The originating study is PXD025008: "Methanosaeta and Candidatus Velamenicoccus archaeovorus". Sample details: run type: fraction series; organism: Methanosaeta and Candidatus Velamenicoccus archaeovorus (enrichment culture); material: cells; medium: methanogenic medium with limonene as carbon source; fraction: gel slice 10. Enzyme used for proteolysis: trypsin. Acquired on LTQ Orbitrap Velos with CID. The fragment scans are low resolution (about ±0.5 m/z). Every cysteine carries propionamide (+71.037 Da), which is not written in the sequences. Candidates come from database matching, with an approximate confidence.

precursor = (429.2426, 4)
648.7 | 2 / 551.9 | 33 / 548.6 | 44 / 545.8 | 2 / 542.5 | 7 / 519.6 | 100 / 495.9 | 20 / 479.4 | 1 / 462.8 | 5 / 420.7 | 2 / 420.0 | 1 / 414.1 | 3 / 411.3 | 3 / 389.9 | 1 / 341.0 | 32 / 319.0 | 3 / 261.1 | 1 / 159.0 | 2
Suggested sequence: ASAVDRLQELIKENK (confidence 99%)
Theoretical neutral mass: 1712.9421 Da | Mass error: -0.5 ppm | Backbone bonds with an ion: 4 of 14 | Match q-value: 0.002 | Neutral mass: 1712.941 Da | Residues the ladder does not order: D5-K15
Ion assignments: 519.6 is y13^3 | 548.6 is y14^3 | 495.9 is y12^3 | 462.8 is y11^3 | 159.0 is b2